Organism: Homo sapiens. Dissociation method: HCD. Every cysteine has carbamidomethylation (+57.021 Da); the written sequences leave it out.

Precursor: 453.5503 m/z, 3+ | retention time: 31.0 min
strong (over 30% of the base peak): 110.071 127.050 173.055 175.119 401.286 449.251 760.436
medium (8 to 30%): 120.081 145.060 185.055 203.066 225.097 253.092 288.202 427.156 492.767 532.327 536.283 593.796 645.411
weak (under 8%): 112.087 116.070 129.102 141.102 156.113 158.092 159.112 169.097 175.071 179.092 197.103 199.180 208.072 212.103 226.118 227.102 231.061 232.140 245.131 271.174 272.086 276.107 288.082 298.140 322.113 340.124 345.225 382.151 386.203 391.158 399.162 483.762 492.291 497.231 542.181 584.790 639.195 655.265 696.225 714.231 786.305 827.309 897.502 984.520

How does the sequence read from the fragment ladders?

The precursor is at m/z 453.5503, its charge is 3+, and its neutral mass is 1357.629 Da.

y series (read from the C-terminus; start 19.018, water plus a proton):
y1 175.119: +156.101 = R
y2 288.202: +113.083 = L/I
y3 401.286: +113.084 = L/I
y4 532.327: +131.041 = M
y5 645.411: +113.084 = L/I
y6 760.436: +115.025 = D
y7 897.502: +137.066 = H
y8 984.520: +87.018 = S
Subtracting the last y ion from MH+: 374.12 = a gap, left open

Stepping through the b ions from the N-terminus, beginning from a proton (1.007):
b? 173.055: +172.048 = tentatively D + G, order unknown
b? 288.082: +115.027 = D
b? 714.231: +426.149 = a gap, left open
b? 827.309: +113.078 = L/I

Between the cleavages of b 288.082 and y 984.520, by the precursor mass: 87.04 = S

Combined: <172.048>DSSHDLMLLR. These steps give only the mass of each gap. Leu and Ile weigh the same, so both are written L.

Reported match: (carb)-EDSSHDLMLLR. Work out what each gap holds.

172.048 = (carb)-E (calculated 172.048)
The peptide's calculated mass is 1357.630 Da.

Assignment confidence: 0.99
Ions assigned: y1 = 175.119 | y2 = 288.202 | y3 = 401.286 | y4 = 532.327 | y5 = 645.411 | y6 = 760.436 | y7 = 897.502 | y7^2 = 449.251 | y8 = 984.520 | y8^2 = 492.767 | y9^2 = 536.283 | y10^2 = 593.796 | b1 = 173.055 | b2 = 288.082 | b6 = 714.231 | b7 = 827.309 | y1-NH3 = 158.092 | y2-NH3 = 271.174 | y8-H2O^2 = 483.762 | y10-H2O^2 = 584.790 | b6-H2O = 696.225 | a1 = 145.060 | int SS = 175.071 | int DS-H2O = 185.055 | int SH-CO = 197.103 | int DS = 203.066 | int SH = 225.097 | int LM = 245.131 | int HD = 253.092 | int SHD-H2O = 322.113 | int SHD = 340.124 | int DSSH = 427.156 | immonium H = 110.071 | immonium R-NH3 = 112.087